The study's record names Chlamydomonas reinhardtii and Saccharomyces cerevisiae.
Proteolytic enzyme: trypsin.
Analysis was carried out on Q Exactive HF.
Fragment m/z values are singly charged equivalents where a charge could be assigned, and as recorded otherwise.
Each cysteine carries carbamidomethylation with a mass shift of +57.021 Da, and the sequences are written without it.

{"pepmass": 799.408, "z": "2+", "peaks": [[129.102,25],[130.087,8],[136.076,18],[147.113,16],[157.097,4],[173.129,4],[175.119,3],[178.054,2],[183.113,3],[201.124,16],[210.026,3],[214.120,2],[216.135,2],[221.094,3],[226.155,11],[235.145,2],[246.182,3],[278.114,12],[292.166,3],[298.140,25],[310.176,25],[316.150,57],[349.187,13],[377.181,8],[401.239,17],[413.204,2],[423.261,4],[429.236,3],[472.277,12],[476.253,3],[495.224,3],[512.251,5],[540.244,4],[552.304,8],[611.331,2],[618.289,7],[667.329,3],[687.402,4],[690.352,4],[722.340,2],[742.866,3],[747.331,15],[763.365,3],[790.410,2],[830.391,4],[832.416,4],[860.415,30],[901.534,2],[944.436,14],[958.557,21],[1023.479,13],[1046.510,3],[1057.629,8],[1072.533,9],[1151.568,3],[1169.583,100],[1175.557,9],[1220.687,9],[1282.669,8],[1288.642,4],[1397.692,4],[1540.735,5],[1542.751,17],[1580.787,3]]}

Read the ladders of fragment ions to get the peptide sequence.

The neutral mass is 1596.801 Da for the 2+ precursor at m/z 799.408.

y series from the C-terminal end, starting value H2O + H+ (19.018):
y1 147.113: +128.095 = K
y2 310.176: +163.063 = Y
y3 423.261: +113.085 = L/I
y4 552.304: +129.043 = E
y5 667.329: +115.025 = D
y6 830.391: +163.062 = Y
y7 944.436: +114.045 = N
y8 1072.533: +128.097 = K
y9 1169.583: +97.050 = P
y10 1282.669: +113.086 = L/I
y11 1397.692: +115.023 = D
Gap from the last y ion to MH+: 200.12 = a gap consistent with L/I + S, or T + V

b series (read from the N-terminus; start 1.007, a proton):
b2 201.124: +200.117 = a gap consistent with L/I + S, or T + V
b3 316.150: +115.026 = D
b4 429.236: +113.086 = L/I
b(n) 1046.510: +617.274 = a gap of unknown composition
b(n) 1175.557: +129.047 = E
b(n) 1288.642: +113.085 = L/I
Mass difference, last b ion to MH+ minus H2O: 291.16 = a gap consistent with K + Y

From these steps alone: <200.117>DLPKNYDELYK. Mass does not tell L from I, so L stands for either.

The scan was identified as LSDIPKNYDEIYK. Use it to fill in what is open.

- LS: calculated 200.116, observed 200.117
Calculated mass 1596.804 Da; observed 1596.801 Da.

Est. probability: 99%
Ion assignments: 129.102 = y(1)-H2O+ | 130.087 = y(1)-NH3+ | 136.076 = Imm-Y | 147.113 = y(1)+ | 173.129 = a(2)+ | 183.113 = b(2)-H2O+ | 201.124 = b(2)+ | 226.155 = int(PK) | 278.114 = int(NY) | 292.166 = y(2)-H2O+ | 298.140 = b(3)-H2O+ | 310.176 = y(2)+ | 316.150 = b(3)+ | 401.239 = a(4)+ | 413.204 = int(SDIP) | 423.261 = y(3)+ | 429.236 = b(4)+ | 552.304 = y(4)+ | 618.289 = int(PKNYD) | 667.329 = y(5)+ | 690.352 = y(11)-H2O++ | 742.866 = y(12)++ | 747.331 = int(PKNYDE) | 790.410 = parent-H2O++ | 830.391 = y(6)+ | 944.436 = y(7)+ | 1046.510 = b(9)+ | 1072.533 = y(8)+ | 1151.568 = y(9)-H2O+ | 1169.583 = y(9)+ | 1175.557 = b(10)+ | 1282.669 = y(10)+ | 1288.642 = b(11)+ | 1397.692 = y(11)+